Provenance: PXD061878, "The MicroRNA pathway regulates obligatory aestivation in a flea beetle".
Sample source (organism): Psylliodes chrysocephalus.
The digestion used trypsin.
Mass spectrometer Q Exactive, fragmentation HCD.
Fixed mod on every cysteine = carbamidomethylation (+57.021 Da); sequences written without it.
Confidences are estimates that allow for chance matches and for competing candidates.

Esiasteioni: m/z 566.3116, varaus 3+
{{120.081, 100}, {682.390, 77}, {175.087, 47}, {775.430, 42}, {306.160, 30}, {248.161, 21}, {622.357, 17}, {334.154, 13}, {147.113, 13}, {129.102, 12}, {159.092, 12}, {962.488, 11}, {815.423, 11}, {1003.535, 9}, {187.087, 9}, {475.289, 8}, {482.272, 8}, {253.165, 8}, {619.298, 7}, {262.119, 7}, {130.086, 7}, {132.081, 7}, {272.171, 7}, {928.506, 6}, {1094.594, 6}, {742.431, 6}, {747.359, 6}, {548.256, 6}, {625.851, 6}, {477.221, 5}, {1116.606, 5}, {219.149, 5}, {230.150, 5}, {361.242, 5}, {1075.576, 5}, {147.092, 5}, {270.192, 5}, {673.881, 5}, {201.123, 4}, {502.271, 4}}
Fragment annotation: Imm-F (120.081), y1-H2O+ (129.102), y1-NH3+ (130.086), y1+ (147.113), Imm-W (159.092), y2-H2O+ (230.150), y2+ (248.161), int. FN (262.119), int. LR (270.192), a2+ (306.160), b2+ (334.154), y3+ (361.242), y4+ (475.289), int. LRPD (482.272), y5+ (622.357), y10++ (625.851), y11-NH3++ (673.881), y11++ (682.390), y12++ (775.430), b6+ (815.423), b7+ (962.488), b8+ (1075.576), y9+ (1094.594)
Likeliest peptide: FWLRPDFIFNLTK
Match confidence: confident, 99%
Alternatives: none
Modifications: none | Molecular formula: C85H121N19O18 | Intensity explained: 75% | Bonds covered: 11 of 12 | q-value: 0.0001 | Protein match: Cytochrome P450 (PSYICH_LOCUS4892, A0A9P0CI13) | Location: 238-250 | Precursor neutral mass: 1695.913 Da | Order taken from the database: P5-D6